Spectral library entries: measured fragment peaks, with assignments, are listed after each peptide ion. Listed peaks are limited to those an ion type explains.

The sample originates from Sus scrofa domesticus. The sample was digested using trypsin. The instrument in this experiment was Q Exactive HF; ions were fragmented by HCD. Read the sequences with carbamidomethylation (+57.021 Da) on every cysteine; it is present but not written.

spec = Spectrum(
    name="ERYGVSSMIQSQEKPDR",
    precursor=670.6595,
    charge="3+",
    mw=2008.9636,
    productMz=[910.404,175.118,859.421,387.198,882.409,1023.484,779.371,987.481,995.490,515.293,136.075,101.071,644.324],
    abundance=[100,96,89,54,49,45,43,39,39,38,32,24,24],
    assignment=["b8","y1","y7","y3","a8","b9","b7","y8","a9","y4","Imm-Y","Imm-Q","y5"]
)
Certainty: high, 99%

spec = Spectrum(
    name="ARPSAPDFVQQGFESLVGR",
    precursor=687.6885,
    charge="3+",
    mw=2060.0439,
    productMz=[120.081,695.345,864.455,842.412,175.119,941.476,992.509,101.072,483.265,660.365,232.140],
    abundance=[100,86,74,58,55,34,32,30,27,21,19],
    assignment=["Imm-F","b7","y8","b8","y1","b9","y9","Imm-Q","b5","y6","y2"]
)
Certainty: high, 99%

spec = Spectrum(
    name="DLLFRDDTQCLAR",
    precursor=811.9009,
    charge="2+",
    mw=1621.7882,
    productMz=[754.389,803.389,175.119,748.374,875.422,1264.573,201.123,229.118,978.427,120.081,697.841,1377.641,863.394,760.389,133.043,645.379],
    abundance=[100,40,37,36,30,27,22,22,22,21,17,15,14,14,12,9],
    assignment=["y12^2","prec-NH3^2","y1","y6","b7","b10","a2","b2","y8","Imm-F","y11^2","b11","y7","b6","Imm-C(cam)","b5"]
)
Certainty: high, 99%